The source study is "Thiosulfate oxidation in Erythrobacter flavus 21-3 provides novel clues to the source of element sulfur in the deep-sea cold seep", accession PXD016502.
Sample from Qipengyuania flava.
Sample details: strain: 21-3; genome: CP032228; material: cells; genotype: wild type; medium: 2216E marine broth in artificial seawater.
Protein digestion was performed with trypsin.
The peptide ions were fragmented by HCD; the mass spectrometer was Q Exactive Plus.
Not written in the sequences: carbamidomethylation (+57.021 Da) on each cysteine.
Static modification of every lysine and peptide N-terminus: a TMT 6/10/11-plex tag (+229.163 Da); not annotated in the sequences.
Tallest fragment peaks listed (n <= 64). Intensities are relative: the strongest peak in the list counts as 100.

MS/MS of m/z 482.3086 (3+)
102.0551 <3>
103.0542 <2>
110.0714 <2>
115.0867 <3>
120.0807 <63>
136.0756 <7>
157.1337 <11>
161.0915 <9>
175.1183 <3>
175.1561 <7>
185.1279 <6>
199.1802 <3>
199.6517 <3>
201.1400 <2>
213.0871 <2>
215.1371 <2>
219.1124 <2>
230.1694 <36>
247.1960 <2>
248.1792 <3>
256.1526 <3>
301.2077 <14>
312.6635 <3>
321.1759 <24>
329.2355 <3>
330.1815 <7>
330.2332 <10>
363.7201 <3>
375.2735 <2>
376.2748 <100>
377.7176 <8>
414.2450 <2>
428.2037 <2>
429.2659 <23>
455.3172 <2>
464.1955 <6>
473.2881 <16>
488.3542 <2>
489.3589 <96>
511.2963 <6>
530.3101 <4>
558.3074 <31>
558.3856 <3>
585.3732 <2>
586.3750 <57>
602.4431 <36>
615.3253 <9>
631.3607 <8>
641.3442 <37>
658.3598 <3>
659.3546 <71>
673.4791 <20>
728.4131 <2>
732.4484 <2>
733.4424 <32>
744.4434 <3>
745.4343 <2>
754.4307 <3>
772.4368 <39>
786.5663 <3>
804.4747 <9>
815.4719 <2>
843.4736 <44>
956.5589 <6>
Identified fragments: 376.2748: y(1) +K, 489.3589: y(2) +L, 602.4431: y(3) +L, 673.4791: y(4) +A, 786.5663: y(5) +L, 301.2077: b(1) +A, 429.2659: b(2) +Q, 558.3074: b(3) +E, 659.3546: b(4) +T, 772.4368: b(5) +L, 843.4736: b(6) +A, 956.5589: b(7) +L, 641.3442: b(4)-H2O, 754.4307: b(5)-H2O, 530.3101: a(3), 631.3607: a(4), 744.4434: a(5), 157.1337: int. LA-CO, 185.1279: int. LA, 215.1371: int. TL, 102.0551: imm E, 230.1694: intact tag
Rank 1: AQETLALLK, very strong, 99%
Chemical formula: C60[13C]8H119N13[15N]2O18
Mass error: -1.9 ppm
Intensity explained: 64%
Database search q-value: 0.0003
Source protein: Antitoxin (D0Y83_01310, A0A5P6N7T7)
Residues: 52-60
Measured neutral mass: 1443.904 Da